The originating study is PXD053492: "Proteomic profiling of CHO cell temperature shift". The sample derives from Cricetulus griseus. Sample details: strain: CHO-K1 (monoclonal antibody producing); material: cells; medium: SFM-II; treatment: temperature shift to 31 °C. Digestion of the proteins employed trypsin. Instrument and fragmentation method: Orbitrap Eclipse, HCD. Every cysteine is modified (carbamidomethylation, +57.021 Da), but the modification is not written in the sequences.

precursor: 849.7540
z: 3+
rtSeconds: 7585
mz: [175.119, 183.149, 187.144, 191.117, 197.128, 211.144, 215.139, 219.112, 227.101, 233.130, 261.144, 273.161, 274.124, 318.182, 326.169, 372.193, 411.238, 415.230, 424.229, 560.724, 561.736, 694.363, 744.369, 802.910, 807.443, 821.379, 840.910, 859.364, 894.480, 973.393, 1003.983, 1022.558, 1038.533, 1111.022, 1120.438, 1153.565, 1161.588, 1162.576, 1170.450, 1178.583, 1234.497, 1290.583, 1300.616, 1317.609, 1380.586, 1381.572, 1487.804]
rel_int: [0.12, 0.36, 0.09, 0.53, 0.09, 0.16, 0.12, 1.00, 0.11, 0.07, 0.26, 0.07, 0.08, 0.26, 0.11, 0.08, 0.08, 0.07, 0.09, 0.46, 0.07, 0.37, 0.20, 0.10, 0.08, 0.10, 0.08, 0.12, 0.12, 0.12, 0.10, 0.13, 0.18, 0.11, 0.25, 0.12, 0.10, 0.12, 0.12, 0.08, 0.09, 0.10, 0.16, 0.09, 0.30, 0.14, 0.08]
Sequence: LTLNVMVDDFVFDGSSLPADVHR
ID confidence: fairly confident, 90%
Alternative assignments: n/a
Modifications: none
Formula: C113H175N29O36S
Theoretical neutral mass: 2546.2475 Da
Mass error: -2.9 ppm
Explained intensity: 22%
Bond coverage: 10 of 22
Fragment ions:
ion	m/z
y(1)+	175.119
a(2)+	187.144
b(2)-H2O+	197.128
b(2)+	215.139
y(3)+	411.238
y(6)+	694.363
y(7)+	807.443
y(8)+	894.480
y(18)++	1003.983
y(10)+	1038.533
y(11)+	1153.565
b(22)-NH3++	1178.583
y(12)+	1300.616